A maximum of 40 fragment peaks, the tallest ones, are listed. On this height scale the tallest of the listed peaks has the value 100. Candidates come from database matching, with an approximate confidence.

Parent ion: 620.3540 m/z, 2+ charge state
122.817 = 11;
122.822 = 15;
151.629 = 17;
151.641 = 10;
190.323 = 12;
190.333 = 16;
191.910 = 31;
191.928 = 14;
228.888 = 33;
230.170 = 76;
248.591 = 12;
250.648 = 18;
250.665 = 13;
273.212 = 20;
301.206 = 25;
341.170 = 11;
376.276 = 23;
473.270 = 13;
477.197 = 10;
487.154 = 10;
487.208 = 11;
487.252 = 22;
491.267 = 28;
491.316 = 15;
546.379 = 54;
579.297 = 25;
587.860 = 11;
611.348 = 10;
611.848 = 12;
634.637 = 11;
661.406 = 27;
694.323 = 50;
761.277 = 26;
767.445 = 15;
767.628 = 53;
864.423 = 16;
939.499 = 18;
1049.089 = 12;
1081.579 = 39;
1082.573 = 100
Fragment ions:
* 376.276 = y1
* 546.379 = y3
* 661.406 = y4
* 939.499 = y6
* 301.206 = b1
* 579.297 = b3
* 694.323 = b4
* 864.423 = b6
* 273.212 = a1
* 611.348 = parent-H2O^2
* 230.170 = cleaved tag
* 611.848 = parent-H2O^2 isotope
Putative IDs: {"[TMT6plex]-AYDDAVK[TMT6plex]": "good"}
Calculated monoisotopic mass: 1238.6912 Da | Precursor error: +1.8 ppm | Backbone bonds with an ion: 4 of 6 | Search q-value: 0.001 | Observed mass: 1238.693 Da | Residues whose order the peaks leave open: Y2-D3, A5-V6

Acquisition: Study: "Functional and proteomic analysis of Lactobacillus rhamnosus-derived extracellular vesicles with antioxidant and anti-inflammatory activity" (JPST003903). organism=Lacticaseibacillus rhamnosus. Recorded for this sample: strain: BS-Pro-8 (KCTC 15876BP); material: bacterial vesicles (extracellular vesicles and cell-derived vesicles, pooled); method: TMT 6-plex, nano-LC C18, Orbitrap Exploris 480; tmt channels: extracellular vesicles and cell-derived vesicles. enzyme=trypsin. Fragmentation method: HCD.